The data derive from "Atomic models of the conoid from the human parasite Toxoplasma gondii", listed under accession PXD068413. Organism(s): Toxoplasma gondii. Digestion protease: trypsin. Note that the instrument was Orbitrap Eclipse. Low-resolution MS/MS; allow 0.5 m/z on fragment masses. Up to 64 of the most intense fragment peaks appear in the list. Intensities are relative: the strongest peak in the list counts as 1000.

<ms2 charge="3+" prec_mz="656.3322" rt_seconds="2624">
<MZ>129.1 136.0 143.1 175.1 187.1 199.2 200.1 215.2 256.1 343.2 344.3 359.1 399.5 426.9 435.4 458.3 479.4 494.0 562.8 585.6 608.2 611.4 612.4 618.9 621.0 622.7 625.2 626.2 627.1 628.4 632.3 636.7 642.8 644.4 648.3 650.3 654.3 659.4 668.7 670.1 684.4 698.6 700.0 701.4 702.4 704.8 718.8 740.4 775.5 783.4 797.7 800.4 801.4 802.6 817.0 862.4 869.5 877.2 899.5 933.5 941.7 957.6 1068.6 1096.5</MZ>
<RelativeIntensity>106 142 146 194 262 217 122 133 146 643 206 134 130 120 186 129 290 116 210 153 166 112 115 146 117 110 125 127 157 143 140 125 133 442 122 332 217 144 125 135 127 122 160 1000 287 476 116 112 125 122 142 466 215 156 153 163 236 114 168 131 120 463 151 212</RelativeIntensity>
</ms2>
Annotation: 175.1 y1 +R; 343.2 y3 +PA; 458.3 y4 +D; 644.4 y6 +GE; 701.4 y7 +G; 800.4 y8 +V; 899.5 y9 +V; 612.4 b5; 740.4 b6 +Q; 869.5 b7 +E; 1068.6 b9 +AQ; 684.4 y7-17; 783.4 y8-17; 199.2 a2; 650.3 p-18^3+; 702.4 y7 isotope; 801.4 y8 isotope
Best hit: LIEQQQEAQVVGGEDPAR
Assignment confidence: almost certain, 99%
Modified residues: none
Formula: C82H135N25O31
Calculated mass: 1965.9756 Da
Error: -0.4 ppm
Explained intensity: 39%
Backbone bonds with an ion: 10 of 17
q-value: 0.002
Protein match: Uncharacterized protein (TGME49_313480, S8ERD7)
Residues: 58-75
Observed mass: 1965.975 Da
Order not fixed by the main ion series: L1-Q5, A8-Q9, G13-E14, P16-A17